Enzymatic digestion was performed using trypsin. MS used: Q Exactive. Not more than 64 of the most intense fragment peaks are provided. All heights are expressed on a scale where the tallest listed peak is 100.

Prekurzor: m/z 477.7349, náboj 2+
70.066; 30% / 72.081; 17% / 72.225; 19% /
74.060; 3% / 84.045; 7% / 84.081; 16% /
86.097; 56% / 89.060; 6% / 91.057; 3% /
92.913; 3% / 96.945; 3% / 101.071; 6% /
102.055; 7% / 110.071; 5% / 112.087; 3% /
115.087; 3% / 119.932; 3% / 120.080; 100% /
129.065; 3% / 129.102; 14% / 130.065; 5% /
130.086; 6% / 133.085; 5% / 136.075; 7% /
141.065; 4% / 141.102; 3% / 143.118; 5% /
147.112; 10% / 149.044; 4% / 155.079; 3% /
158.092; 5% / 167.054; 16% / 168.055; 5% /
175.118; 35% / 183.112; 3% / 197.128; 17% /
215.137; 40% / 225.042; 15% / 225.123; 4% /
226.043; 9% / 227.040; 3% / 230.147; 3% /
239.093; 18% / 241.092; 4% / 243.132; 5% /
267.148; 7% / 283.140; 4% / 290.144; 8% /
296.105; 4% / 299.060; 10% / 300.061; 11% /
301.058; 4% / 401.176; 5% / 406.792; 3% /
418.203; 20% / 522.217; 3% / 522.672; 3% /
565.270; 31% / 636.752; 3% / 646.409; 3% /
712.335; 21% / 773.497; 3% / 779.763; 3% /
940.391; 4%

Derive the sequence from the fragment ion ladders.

Precursor (2+) at m/z 477.7349: neutral mass 953.455 Da.

Here is the y series, read from the C-terminus and starting from water plus a proton (19.018):
y1 175.118: +156.100 = R
y2 290.144: +115.026 = D
y3 418.203: +128.059 = Q
y4 565.270: +147.067 = F
y5 712.335: +147.065 = F
The last y ion falls 242.13 short of MH+, which corresponds to a gap that may be E + L/I, or K + N (this step gives no order)

These singly charged ions give only part of the sequence: [242.13]FFQDR.

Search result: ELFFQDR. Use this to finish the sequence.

242.13: EL, 242.127 by calculation
Peptide mass: 953.461 Da (calculated).

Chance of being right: 99%
Annotation:
ion	m/z
y1	175.118
y2	290.144
y3	418.203
y4	565.270
y4²⁺	283.140
y5	712.335
b2	243.132
y1-NH3	158.092
y3-NH3	401.176
b2-H2O	225.123
a1	102.055
a2	215.137
Imm-E-H2O	84.045
Imm-L/I	86.097
Imm-Q	101.071
Imm-R-NH3	112.087
Imm-F	120.080